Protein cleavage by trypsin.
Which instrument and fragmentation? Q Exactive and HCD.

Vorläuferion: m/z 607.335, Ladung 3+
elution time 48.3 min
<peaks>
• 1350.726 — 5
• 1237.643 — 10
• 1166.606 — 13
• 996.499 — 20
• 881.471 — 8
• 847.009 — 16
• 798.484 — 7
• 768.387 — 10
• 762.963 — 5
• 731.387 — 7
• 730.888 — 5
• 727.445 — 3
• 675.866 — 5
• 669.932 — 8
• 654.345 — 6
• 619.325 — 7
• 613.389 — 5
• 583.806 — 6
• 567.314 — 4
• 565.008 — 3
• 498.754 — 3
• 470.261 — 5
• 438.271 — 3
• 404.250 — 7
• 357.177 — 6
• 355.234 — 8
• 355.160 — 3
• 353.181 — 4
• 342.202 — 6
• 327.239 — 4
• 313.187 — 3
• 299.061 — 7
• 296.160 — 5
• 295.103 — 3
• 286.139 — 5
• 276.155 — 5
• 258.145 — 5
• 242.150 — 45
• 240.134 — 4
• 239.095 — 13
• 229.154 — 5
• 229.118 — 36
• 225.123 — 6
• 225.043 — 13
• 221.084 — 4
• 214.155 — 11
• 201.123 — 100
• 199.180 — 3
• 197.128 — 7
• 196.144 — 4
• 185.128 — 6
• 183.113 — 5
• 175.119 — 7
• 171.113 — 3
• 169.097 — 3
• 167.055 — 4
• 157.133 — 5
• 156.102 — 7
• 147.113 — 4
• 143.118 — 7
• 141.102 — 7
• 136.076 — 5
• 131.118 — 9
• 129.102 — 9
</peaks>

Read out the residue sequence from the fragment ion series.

The precursor ion at m/z 607.335 carries charge 3+, so its neutral mass is 1818.983 Da.

The y ions, taken from the C-terminus, build up from water plus a proton (19.018):
y1 147.113: +128.095 = K
y2 276.155: +129.042 = E
y3 404.250: +128.095 = K
y4 567.314: +163.064 = Y
y5 654.345: +87.031 = S
y6 768.387: +114.042 = N
y7 881.471: +113.084 = L/I
y8 996.499: +115.028 = D
y10 1166.606: +170.107 = possibly A + V, or G + L/I
y11 1237.643: +71.037 = A
y12 1350.726: +113.083 = L/I
Subtracting the last y ion from MH+: 469.26 = an open gap

b-ion series, N-terminus onward, starting at 1.007 (a proton):
b2 229.118: +228.111 = possibly D + L/I, or E + V, or M + P
b3 342.202: +113.084 = L/I
b4 470.261: +128.059 = Q

What the steps support is (228.111 Da)LQLA(170.107 Da)DLNSYKEK; they leave the rest open. L = Leu or Ile.

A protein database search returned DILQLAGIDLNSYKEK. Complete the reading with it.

Gap 228.111 -> DI (228.111)
Gap 170.107 -> GI (170.106)
The peptide's calculated mass is 1818.973 Da.

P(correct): 0.99
Ion assignments: y1-H2O at 129.102 | Imm-Y at 136.076 | internal GI-CO at 143.118 | y1 at 147.113 | internal LA-CO at 157.133 | internal GI at 171.113 | internal LA at 185.128 | a2 at 201.123 | internal LQ-CO at 214.155 | b2 at 229.118 | internal LQ at 242.150 | y2-H2O at 258.145 | y2 at 276.155 | internal GID at 286.139 | internal QLA at 313.187 | b3 at 342.202 | internal ILQ at 355.234 | internal AGID at 357.177 | y3 at 404.250 | b4 at 470.261 | y8^2 at 498.754 | y4 at 567.314 | y10^2 at 583.806 | y11^2 at 619.325 | y5 at 654.345 | y12^2 at 675.866 | y13-H2O^2 at 730.888 | y13-NH3^2 at 731.387 | y6 at 768.387 | y7 at 881.471 | y8 at 996.499 | y10 at 1166.606 | y11 at 1237.643 | y12 at 1350.726